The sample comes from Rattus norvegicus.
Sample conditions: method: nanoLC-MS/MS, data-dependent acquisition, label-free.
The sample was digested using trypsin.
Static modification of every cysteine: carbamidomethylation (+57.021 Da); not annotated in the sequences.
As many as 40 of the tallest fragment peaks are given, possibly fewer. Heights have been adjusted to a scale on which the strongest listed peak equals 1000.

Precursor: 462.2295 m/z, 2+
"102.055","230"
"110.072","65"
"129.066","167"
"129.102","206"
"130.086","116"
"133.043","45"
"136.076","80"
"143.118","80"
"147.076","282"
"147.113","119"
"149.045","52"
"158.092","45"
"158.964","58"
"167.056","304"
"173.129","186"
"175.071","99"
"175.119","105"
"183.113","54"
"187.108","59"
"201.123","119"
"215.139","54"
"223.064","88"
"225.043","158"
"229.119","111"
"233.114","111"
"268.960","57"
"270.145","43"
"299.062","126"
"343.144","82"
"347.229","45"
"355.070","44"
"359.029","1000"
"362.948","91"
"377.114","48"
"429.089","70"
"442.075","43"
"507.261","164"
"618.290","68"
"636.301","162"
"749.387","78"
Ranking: {"SSLECSLK": 0.99}
Mass error: +1.6 ppm | Backbone bonds with an ion: 5 of 7
Fragment ions:
147.113 → y1
347.229 → y3
507.261 → y4
636.301 → y5
749.387 → y6
175.071 → b2
129.102 → y1-18
130.086 → y1-17
618.290 → y5-18
270.145 → b3-18
147.076 → a2
377.114 → int. ECS
102.055 → immonium E
133.043 → immonium C(cam)